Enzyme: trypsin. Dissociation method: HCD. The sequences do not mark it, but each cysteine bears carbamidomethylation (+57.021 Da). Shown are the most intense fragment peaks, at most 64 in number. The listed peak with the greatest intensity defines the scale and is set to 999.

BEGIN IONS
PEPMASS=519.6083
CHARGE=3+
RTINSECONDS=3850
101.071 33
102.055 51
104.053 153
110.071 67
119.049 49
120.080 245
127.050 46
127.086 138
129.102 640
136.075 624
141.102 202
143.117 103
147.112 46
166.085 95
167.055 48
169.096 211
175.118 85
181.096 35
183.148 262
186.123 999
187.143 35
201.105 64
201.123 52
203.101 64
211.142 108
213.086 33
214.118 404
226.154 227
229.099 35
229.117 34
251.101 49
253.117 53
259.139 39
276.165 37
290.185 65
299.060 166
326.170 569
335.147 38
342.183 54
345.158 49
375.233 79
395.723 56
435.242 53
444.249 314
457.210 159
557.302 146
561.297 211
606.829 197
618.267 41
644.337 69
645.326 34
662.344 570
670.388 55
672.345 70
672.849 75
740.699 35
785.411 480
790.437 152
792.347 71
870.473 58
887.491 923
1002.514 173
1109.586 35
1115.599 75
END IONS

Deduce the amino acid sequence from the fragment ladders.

Precursor (3+) at m/z 519.6083: neutral mass 1555.803 Da.

The y ladder begins at 19.018 (water plus a proton) and is read from the C-terminus:
y1 175.118: +156.100 = R
y2 276.165: +101.047 = T
y3 375.233: +99.068 = V
y 561.297: +186.064 = a gap, perhaps W, or A + D, or E + G
y 662.344: +101.047 = T
y 790.437: +128.093 = K
y 887.491: +97.054 = P
y 1002.514: +115.023 = D
y 1115.599: +113.085 = L/I
From: last y ion; to: whole peptide (MH+); difference: 441.21 = a gap of unknown composition

b series | from N-terminus | start H+ (1.007):
b2 214.118: +213.111 = a gap, perhaps G + R, or N + V
b3 345.158: +131.040 = M

Given the precursor mass, the b ion at 345.158 and the y ion at 1115.599 break bonds that are 97.06 apart: P

So far the sequence reads [213.111 Da]MPLDPKT[186.064 Da]VTR, with masses in place of the unread parts. Each L may be isoleucine.

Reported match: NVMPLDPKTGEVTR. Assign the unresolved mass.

213.111 Da is NV, whose residues add up to 213.111.
186.064 Da is GE, whose residues add up to 186.064.
Peptide mass: 1555.803 Da (calculated).

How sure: 99%
Peak identities: 102.055 imm E, 104.053 imm M, 175.118 y1, 183.148 internal-PL-CO, 186.123 a2, 201.105 internal-MP-CO, 201.123 internal-VT, 211.142 internal-PL, 213.086 internal-DP, 214.118 b2, 226.154 internal-PK, 229.099 internal-MP, 229.117 internal-LD, 259.139 y2-NH3, 276.165 y2, 326.170 internal-PLD, 342.183 internal-MPL, 345.158 b3, 375.233 y3, 395.723 y7^2, 435.242 y8-H2O^2, 444.249 y8^2, 457.210 internal-MPLD, 561.297 y5, 606.829 y11^2, 644.337 y6-H2O, 662.344 y6, 672.345 y12^2, 672.849 y12^2 13C, 790.437 y7, 887.491 y8, 1002.514 y9, 1115.599 y10